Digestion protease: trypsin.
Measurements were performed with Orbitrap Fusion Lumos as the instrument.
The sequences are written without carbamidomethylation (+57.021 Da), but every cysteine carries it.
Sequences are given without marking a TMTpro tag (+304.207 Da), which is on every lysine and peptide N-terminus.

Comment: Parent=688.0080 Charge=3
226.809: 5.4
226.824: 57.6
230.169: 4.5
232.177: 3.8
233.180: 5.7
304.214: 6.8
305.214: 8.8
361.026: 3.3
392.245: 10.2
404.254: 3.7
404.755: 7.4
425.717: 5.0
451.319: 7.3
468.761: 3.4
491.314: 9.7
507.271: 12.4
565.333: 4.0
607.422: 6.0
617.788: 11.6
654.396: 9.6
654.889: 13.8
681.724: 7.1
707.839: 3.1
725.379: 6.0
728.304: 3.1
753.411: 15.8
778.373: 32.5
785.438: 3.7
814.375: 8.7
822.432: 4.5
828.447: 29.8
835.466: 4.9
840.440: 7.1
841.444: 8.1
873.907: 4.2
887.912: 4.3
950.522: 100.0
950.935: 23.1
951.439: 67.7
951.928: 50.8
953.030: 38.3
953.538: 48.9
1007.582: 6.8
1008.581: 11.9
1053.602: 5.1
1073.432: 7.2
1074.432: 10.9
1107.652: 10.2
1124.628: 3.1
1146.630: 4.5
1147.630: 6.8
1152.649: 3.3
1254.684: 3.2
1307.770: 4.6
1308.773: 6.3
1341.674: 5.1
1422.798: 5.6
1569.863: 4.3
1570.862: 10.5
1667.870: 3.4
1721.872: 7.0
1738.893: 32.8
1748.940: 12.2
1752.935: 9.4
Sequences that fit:
1. SDFAQMLDAHANFLR, carrying a sodium ion in place of a proton (+21.982 Da) at an undetermined site (uncertain)
Peak annotations: 305.214 cleaved tag; 392.245 b1; 507.271 b2; 725.379 b4; 778.373 y13²⁺; 814.375 b12²⁺; 828.447 y7; 887.912 b13²⁺